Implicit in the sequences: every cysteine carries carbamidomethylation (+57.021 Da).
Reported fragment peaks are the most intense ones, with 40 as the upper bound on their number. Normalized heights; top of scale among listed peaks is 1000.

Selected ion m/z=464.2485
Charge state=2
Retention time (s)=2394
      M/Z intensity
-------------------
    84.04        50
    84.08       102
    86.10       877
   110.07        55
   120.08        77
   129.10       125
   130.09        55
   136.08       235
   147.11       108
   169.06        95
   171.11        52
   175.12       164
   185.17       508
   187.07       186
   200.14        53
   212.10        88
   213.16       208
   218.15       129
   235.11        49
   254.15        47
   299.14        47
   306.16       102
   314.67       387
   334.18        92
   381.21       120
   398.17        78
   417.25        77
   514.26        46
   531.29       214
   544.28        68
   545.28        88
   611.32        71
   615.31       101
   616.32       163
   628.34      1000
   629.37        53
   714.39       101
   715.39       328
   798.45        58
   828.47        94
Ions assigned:
  175.12 y1 +R
  417.25 y3 +LE
  531.29 y4 +N
  628.34 y5 +P
  314.67 y5^2
  798.45 y7 +GL
  187.07 b2 +EG
  514.26 y4-NH3
  611.32 y5-NH3
  306.16 y5-NH3^2
  169.06 b2-H2O
  171.11 internal GL
  212.10 internal PN
  84.04 imm. E-H2O
  86.10 imm. L/I
Possible peptides:
  EGLPNLER | 99%
Modifications: none
Chemical formula: C39H66N12O14
Share of listed intensity explained: 53%
Backbone bonds with an ion: 6 of 7
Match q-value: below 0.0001
Protein match: HEAT repeat-containing protein 1 (TGME49_311030, A0A125YY44)
Likely co-fragmented peptide: VLVAYYAK (2+), giving y1 147.11, b2 213.16, y2 218.15, y3 381.21, y4 544.28, y5 615.31, y6 714.39

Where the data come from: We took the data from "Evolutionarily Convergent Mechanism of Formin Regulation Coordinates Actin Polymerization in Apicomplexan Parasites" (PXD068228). The sample is from Toxoplasma gondii ME49. The sample: strain: ME49; extract: in-gel tryptic digest. The proteins underwent trypsin digestion. Spectra were acquired on Orbitrap Eclipse.